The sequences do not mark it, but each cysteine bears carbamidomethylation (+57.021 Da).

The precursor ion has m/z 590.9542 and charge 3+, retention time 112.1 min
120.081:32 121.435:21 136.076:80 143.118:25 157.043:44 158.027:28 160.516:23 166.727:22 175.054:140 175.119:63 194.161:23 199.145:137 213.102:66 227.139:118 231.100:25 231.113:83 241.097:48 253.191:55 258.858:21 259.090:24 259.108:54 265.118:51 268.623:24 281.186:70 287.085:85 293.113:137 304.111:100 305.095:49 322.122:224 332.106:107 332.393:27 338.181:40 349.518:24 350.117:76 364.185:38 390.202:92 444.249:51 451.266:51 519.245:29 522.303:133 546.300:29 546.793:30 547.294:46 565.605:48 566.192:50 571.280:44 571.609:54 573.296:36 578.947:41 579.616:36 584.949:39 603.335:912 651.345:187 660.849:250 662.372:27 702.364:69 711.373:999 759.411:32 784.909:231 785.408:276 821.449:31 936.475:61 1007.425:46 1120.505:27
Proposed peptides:
1. (ac)-CFTDIRDGIEALYR (confidence 90%)
Molecular formula: C77H119N21O25S
Precursor error: +0.1 ppm
Intensity explained: 68%
Bonds covered: 13 of 13
Order not fixed by the main ion series: none
Annotation:
mz,ion
120.081,imm. F
136.076,imm. Y
175.054,a1
175.119,y1
322.122,a2
332.106,b2-H2O
338.181,y2
350.117,b2
451.266,y3
522.303,y4
546.793,y9++
566.192,b4
584.949,prec-H2O+++
603.335,y10++
651.345,y5
660.849,y11++
702.364,y12-H2O++
711.373,y12++
784.909,y13++
785.408,y13++ iso1
821.449,y7
936.475,y8
1007.425,b8
1120.505,b9

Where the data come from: Proteolytic enzyme: trypsin. MS/MS acquired on Orbitrap Fusion Lumos.